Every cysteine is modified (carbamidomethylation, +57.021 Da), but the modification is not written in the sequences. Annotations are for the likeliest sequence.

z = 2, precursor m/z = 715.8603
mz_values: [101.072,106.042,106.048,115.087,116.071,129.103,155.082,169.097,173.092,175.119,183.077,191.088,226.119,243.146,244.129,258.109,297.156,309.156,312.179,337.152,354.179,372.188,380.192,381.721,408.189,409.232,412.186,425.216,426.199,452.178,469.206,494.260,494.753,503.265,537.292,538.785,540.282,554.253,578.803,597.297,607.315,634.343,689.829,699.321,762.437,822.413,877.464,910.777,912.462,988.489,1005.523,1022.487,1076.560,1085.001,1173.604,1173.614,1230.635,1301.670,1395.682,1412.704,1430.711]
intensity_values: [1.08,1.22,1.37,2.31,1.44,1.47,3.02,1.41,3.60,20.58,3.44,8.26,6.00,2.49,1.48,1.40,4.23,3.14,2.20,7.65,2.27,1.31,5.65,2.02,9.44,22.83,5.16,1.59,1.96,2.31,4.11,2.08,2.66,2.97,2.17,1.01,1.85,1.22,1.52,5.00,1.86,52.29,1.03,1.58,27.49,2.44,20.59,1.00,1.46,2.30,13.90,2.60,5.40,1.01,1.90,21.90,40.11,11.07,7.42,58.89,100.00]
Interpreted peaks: y1 (175.12) | y2 (312.18) | y3 (409.23) | y4 (537.29) | y5 (634.34) | y6 (762.44) | y6++ (381.72) | y7 (877.46) | y8 (1005.52) | y8++ (503.27) | y9 (1076.56) | y9++ (538.79) | y10 (1173.61) | y11 (1230.64) | y12 (1301.67) | b3 (258.11) | b5 (426.20) | b6 (554.25) | b10 (1022.49) | y8-NH3 (988.49) | y8-H2O++ (494.26) | y8-NH3++ (494.75) | y10-NH3++ (578.80) | y11-NH3++ (607.32) | b2-H2O (183.08) | b4-H2O (337.15) | b5-H2O (408.19) | a2 (173.09) | parent (1430.71) | int. GP (155.08) | int. PA (169.10) | int. PQ (226.12) | int. DK (244.13) | int. PAQ (297.16) | int. GPAQ (354.18) | int. QDK (372.19) | int. PAQD (412.19) | imm Q (101.07)
Best hit: EAGPAQDKPQPHR
Conf.: 99%
Monoisotopic mass: 1429.7062 Da
Precursor error: -0.1 ppm
Explained intensity: 78%
Protein match: Uncharacterized protein (SRIMR7_24310, A0ABY3Z4N7)
Residues: 12-24
Species: Streptomyces rimosus
Observed mass: 1429.706 Da
Stretches of unproven order: none

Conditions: The sample analysed here came from Streptomyces rimosus subsp. rimosus. Proteins were proteolysed with trypsin. What were the spectra measured on? Q Exactive HF. Processing: isotope clusters collapsed and converted to charge 1; other peaks left as measured.